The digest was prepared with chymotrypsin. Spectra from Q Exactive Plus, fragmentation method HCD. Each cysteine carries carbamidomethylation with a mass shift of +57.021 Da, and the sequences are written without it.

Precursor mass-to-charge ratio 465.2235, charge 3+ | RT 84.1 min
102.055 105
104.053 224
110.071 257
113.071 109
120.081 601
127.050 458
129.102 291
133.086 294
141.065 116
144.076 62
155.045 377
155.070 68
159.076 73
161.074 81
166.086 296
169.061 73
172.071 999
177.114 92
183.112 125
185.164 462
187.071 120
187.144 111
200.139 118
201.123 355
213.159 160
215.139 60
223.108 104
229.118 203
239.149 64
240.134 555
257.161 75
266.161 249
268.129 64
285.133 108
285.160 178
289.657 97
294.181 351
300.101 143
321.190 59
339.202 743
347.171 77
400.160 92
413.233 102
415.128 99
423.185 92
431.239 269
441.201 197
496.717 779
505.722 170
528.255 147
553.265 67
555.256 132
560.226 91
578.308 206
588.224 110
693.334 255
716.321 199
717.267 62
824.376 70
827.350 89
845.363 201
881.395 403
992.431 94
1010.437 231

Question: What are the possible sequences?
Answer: GNLVEGMDFHKF (prob. 0.99)

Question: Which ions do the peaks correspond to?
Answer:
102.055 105 imm(E)
104.053 224 imm(M)
110.071 257 imm(H)
113.071 109 unassigned
120.081 601 imm(F)
127.050 458 unassigned
129.102 291 unassigned
133.086 294 unassigned
141.065 116 unassigned
144.076 62 a2
155.045 377 b2-NH3
155.070 68 unassigned
159.076 73 EG-CO internal
161.074 81 unassigned
166.086 296 y1
169.061 73 EG-H2O internal
172.071 999 b2
177.114 92 unassigned
183.112 125 unassigned
185.164 462 LV-CO internal
187.071 120 EG internal
187.144 111 unassigned
200.139 118 unassigned
201.123 355 VE-CO internal
213.159 160 LV internal
215.139 60 unassigned
223.108 104 unassigned
229.118 203 VE internal
239.149 64 unassigned
240.134 555 unassigned
257.161 75 a3
266.161 249 HK internal
268.129 64 b3-NH3
285.133 108 FH internal
285.160 178 unassigned
289.657 97 y4^2+
294.181 351 y2
300.101 143 unassigned
321.190 59 unassigned
339.202 743 unassigned
347.171 77 y5^2+
400.160 92 DFH internal
413.233 102 unassigned
415.128 99 unassigned
423.185 92 unassigned
431.239 269 y3
441.201 197 y7^2+
496.717 779 y8-H2O^2+
505.722 170 y8^2+
528.255 147 DFHK internal
553.265 67 b6-NH3
555.256 132 y9^2+
560.226 91 unassigned
578.308 206 y4
588.224 110 unassigned
693.334 255 y5
716.321 199 unassigned
717.267 62 unassigned
824.376 70 y6
827.350 89 unassigned
845.363 201 unassigned
881.395 403 y7
992.431 94 y8-H2O
1010.437 231 y8

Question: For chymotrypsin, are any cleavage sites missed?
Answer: 2 altogether: after L3 and F9.

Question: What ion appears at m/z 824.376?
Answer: m/z: 824.376 | Ion: y6 | Description: the last 6 residues (MDFHKF), charge 1+

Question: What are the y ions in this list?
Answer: y1, y2, y3, y4, y5, y6, y7, y8 and y9.

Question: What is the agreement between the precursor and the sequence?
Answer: The error is -0.7 ppm, given a calculated m/z of 465.2238.